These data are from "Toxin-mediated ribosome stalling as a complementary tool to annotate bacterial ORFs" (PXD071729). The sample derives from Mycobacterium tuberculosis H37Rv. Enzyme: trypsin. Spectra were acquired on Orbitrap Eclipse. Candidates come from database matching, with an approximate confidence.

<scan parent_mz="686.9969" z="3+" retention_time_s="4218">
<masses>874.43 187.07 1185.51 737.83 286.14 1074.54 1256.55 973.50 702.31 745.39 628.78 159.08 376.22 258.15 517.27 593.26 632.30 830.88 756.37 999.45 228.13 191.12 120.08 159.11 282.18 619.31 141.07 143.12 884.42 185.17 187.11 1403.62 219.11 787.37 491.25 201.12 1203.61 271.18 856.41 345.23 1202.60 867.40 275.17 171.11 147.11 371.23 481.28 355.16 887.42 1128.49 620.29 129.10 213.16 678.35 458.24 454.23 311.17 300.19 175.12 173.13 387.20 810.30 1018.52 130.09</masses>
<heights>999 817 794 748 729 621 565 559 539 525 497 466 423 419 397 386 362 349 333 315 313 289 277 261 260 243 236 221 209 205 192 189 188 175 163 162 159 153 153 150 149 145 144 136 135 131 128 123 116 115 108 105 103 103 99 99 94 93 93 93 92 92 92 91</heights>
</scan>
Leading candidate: GEVLSVAFAGEDQHQDTGAK (confidence 99%)
Mass error: +1.7 ppm; Bond coverage: 17 of 19; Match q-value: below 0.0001; Source protein: Iron-sulfur cluster assembly SufBD family protein Rv1461 (Rv1461, P9WFP7); Stretches of unproven order: G1-E2, G18-A19
Fragment annotation: 120.08 (imm. F) | 129.10 (y1-H2O) | 130.09 (y1-NH3) | 147.11 (y1) | 159.08 (a2) | 159.11 (int. SV-CO) | 185.17 (int. VL-CO) | 187.07 (b2) | 187.11 (int. SV) | 191.12 (int. AF-CO) | 201.12 (y2-NH3) | 213.16 (int. VL) | 219.11 (int. AF) | 258.15 (a3) | 275.17 (y3) | 282.18 (int. VLS-H2O) | 286.14 (b3) | 300.19 (int. VLS) | 371.23 (int. LSVA) | 376.22 (y4) | 491.25 (y5) | 593.26 (y11++) | 619.31 (y6) | 628.78 (y12++) | 702.31 (y13++) | 737.83 (y14++) | 756.37 (y7) | 787.37 (y15++) | 830.88 (y16++) | 867.40 (y8-NH3) | 884.42 (y8) | 887.42 (y17++) | 999.45 (y9) | 1128.49 (y10) | 1185.51 (y11) | 1256.55 (y12) | 1403.62 (y13)
Probably mixed in: GLGATVELDGDVAR/2 at m/z 686.86, with 171.11 (b2) | 175.12 (y1) | 228.13 (b3) | 345.23 (y3) | 517.27 (y5) | 632.30 (y6) | 745.39 (y7) | 874.43 (y8) | 973.50 (y9) | 1074.54 (y10) | 1202.60 (y12)